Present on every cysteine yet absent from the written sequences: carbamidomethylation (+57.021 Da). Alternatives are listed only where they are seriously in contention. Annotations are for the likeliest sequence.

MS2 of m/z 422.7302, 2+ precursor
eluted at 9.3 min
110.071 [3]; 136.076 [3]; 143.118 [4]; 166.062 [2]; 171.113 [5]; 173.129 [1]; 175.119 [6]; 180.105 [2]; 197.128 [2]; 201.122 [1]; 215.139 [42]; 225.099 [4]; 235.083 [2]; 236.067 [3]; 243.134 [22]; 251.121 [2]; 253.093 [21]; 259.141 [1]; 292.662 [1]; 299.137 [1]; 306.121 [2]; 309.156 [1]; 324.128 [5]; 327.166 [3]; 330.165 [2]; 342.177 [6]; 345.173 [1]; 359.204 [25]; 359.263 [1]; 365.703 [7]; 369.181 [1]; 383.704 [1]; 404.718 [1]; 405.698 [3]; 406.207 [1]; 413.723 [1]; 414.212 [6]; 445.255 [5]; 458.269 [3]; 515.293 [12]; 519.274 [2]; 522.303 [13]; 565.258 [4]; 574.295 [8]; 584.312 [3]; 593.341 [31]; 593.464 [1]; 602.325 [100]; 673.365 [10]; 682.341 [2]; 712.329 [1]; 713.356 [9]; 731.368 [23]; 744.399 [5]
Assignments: 175.119 (y1), 515.293 (y4), 602.325 (y5), 731.368 (y6), 243.134 (b2), 330.165 (b3), 584.312 (y5-18), 292.662 (y5-18^2), 713.356 (y6-18), 215.139 (a2), 413.723 (prec-18^2), 414.212 (prec-17^2)
Rank 1: IESKDPR, 0.95
Modified residues: none
Molecular formula: C35H61N11O13
Calculated monoisotopic mass: 843.4450 Da
Explained intensity: 53%
Bond coverage: 4 of 6
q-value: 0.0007
Protein: Ribitol-5-phosphate transferase FKTN (FKTN, O75072)
Organism: Homo sapiens
Precursor neutral mass: 843.446 Da
Order not shown by the fragments: K4-P6

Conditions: Sample origin: Homo sapiens. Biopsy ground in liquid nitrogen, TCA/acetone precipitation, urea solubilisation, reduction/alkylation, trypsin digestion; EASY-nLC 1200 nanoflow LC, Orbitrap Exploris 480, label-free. Proteolysis: trypsin. Run on Orbitrap Exploris 480, fragmented with HCD.